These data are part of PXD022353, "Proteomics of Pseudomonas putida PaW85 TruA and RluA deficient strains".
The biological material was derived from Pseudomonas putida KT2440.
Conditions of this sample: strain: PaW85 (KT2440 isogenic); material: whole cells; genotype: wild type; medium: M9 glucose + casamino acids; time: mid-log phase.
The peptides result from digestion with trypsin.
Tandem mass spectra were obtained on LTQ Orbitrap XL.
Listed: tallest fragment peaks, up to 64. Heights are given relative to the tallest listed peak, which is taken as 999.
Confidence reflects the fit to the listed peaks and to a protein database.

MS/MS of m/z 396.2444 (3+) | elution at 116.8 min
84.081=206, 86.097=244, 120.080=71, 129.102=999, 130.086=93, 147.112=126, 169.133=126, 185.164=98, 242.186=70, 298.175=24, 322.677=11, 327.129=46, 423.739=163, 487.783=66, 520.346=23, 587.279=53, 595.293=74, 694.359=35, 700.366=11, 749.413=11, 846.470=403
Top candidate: VLKPGGDFLIK (0.99)
PTMs: none
Formula: C57H95N13O14
Calculated monoisotopic mass: 1185.7121 Da
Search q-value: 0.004
Organism: Pseudomonas putida
Measured neutral mass: 1185.711 Da
Order not fixed by the main ion series: V1-L2, G5-D7, F8-I10
Explained peaks:
| m/z | ion |
|---|---|
| 129.102 | y1-H2O |
| 846.470 | y8 |
| 86.097 | immonium L/I |
| 84.081 | immonium K-NH3 |
| 423.739 | y8++ |
| 147.112 | y1 |
| 185.164 | a2 |
| 130.086 | y1-NH3 |
| 120.080 | immonium F |
| 242.186 | y2-H2O |
| 487.783 | y9++ |
| 587.279 | internal PGGDFL |
| 327.129 | internal PGGD |
| 520.346 | y4 |
| 749.413 | y7 |